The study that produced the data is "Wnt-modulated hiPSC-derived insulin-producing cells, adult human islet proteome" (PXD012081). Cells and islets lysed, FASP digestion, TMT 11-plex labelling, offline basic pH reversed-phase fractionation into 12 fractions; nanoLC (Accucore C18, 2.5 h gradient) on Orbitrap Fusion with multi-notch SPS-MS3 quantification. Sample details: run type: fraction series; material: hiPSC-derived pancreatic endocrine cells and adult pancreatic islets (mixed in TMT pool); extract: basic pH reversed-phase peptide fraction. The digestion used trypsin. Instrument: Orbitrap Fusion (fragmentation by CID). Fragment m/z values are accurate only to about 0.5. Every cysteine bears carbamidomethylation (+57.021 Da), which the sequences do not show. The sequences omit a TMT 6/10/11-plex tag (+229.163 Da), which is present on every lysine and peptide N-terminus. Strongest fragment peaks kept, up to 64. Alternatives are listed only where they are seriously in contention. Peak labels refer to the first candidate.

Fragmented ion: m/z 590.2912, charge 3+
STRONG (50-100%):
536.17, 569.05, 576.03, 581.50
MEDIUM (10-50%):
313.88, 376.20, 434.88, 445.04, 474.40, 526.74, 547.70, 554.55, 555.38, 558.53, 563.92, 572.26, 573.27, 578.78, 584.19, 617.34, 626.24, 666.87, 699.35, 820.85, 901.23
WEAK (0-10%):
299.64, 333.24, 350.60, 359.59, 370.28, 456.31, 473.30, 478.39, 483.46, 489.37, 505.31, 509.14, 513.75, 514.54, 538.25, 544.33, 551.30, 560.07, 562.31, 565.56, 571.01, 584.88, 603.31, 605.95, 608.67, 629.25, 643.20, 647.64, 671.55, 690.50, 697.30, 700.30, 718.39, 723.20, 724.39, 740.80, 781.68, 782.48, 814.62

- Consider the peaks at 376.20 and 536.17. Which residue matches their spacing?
  gap=159.97; residue=cysteine (C) with carbamidomethylation; residue mass=160.03

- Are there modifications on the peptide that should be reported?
  Negative.

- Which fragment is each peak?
  m/z 376.20: y1
m/z 536.17: y2
m/z 699.35: y3
m/z 901.23: y5
m/z 572.26: y7^2
m/z 626.24: b4
m/z 313.88: b4^2
m/z 370.28: b5^2
m/z 434.88: b6^2
m/z 478.39: b7^2
m/z 617.34: b9^2
m/z 697.30: b10^2
m/z 526.74: b8-H2O^2
m/z 584.19: precursor-H2O^3
m/z 700.30: y3 13C

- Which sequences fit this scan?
  DGSHLESDYCK (prob. 0.99)

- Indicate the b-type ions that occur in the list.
  b4, b5, b6, b7, b9 and b10.

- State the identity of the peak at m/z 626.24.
  At m/z 626.24: b4, corresponding to the first 4 residues (DGSH), charge 1+.

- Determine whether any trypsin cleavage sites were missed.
  Zero.